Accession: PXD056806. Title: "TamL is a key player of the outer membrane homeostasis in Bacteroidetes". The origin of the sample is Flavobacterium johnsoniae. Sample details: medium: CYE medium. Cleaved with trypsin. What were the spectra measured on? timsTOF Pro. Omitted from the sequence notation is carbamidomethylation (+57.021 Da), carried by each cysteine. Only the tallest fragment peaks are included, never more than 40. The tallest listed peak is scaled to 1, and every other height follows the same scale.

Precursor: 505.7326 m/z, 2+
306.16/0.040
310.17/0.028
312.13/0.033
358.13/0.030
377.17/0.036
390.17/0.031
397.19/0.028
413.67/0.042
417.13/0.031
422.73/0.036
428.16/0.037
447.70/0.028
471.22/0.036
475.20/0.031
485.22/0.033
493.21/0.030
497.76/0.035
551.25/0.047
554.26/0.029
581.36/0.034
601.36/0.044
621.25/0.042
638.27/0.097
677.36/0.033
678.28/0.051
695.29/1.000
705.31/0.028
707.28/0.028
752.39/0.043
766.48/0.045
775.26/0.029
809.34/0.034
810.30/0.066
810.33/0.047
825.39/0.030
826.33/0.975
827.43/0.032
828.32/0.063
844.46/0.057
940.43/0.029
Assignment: ALMGSNMMR (high)
Mods: none; Calculated monoisotopic mass: 1009.4507 Da; Bonds covered: 5 of 8; Protein: DNA-directed RNA polymerase subunit beta (rpoB, A5FIJ3); Taxon: Flavobacterium johnsoniae; Neutral mass: 1009.451 Da; Residues the ladder does not order: A1-L2, N6-M7, M8-R9
Ion assignments:
695.29	y6
826.33	y7
638.27	y5
678.28	y6-NH3
551.25	y4
621.25	y5-NH3
413.67	y7++
306.16	y2
705.31	b7